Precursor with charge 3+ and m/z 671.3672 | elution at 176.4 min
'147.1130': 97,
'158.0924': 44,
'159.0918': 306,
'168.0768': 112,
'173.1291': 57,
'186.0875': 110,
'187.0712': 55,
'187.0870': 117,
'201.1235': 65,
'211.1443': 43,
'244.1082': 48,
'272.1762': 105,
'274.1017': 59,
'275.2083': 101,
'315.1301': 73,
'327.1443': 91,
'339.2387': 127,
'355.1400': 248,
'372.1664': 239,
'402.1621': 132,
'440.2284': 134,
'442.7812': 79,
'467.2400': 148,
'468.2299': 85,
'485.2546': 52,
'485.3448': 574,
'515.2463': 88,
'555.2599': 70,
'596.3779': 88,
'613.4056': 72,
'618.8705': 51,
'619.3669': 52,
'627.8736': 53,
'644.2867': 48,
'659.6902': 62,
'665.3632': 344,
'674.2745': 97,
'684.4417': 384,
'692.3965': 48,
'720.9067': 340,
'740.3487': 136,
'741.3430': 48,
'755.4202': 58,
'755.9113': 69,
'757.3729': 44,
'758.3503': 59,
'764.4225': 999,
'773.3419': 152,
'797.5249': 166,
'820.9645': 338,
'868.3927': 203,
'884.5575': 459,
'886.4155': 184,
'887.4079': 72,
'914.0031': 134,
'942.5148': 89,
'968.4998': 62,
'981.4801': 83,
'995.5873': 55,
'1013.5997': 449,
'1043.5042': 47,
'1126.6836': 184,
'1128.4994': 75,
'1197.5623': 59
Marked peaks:
| m/z | ion |
|---|---|
| 147.1130 | y1 +K |
| 275.2083 | y2 +K |
| 485.3448 | y4 +PL |
| 613.4056 | y5 +Q |
| 684.4417 | y6 +A |
| 797.5249 | y7 +L |
| 884.5575 | y8 +S |
| 442.7812 | y8++ |
| 1013.5997 | y9 +E |
| 1126.6836 | y10 +L |
| 627.8736 | y11++ +Q |
| 692.3965 | y12++ +E |
| 720.9067 | y13++ +G |
| 764.4225 | y14++ +S |
| 820.9645 | y15++ +I |
| 914.0031 | y16++ +W |
| 942.5148 | y17++ +G |
| 186.0875 | b2 +QG |
| 372.1664 | b3 +W |
| 485.2546 | b4 +I |
| 758.3503 | b7 +SGE |
| 596.3779 | y5-NH3 |
| 995.5873 | y9-H2O |
| 618.8705 | y11-H2O++ |
| 619.3669 | y11-NH3++ |
| 755.4202 | y14-H2O++ |
| 755.9113 | y14-NH3++ |
| 168.0768 | b2-H2O |
| 355.1400 | b3-NH3 |
| 467.2400 | b4-H2O |
| 555.2599 | b5-NH3 |
| 868.3927 | b8-H2O |
| 981.4801 | b9-H2O |
| 1197.5623 | b11-H2O |
| 158.0924 | a2 |
| 665.3632 | p-H2O+++ |
| 173.1291 | int(IS-CO) |
| 187.0712 | int(GE) |
| 201.1235 | int(IS) |
| 211.1443 | int(PL) |
| 244.1082 | int(GW) |
| 274.1017 | int(SGE) |
| 315.1301 | int(GEQ) |
| 339.2387 | int(PLK) |
| 402.1621 | int(SGEQ) |
| 159.0918 | Imm-W |
Proposed peptides: {"QGWISGEQLESLAQPLKK": "very high, 99%"}
Mods: none
Bonds covered: 16 of 17
Precursor neutral mass: 2011.080 Da

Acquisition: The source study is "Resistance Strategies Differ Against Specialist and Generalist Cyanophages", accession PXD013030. Conditions of this sample: organism: Synechococcus; treatment: cyanophage infection. The enzyme used for digestion was trypsin. Instrument and fragmentation method: Q Exactive, HCD.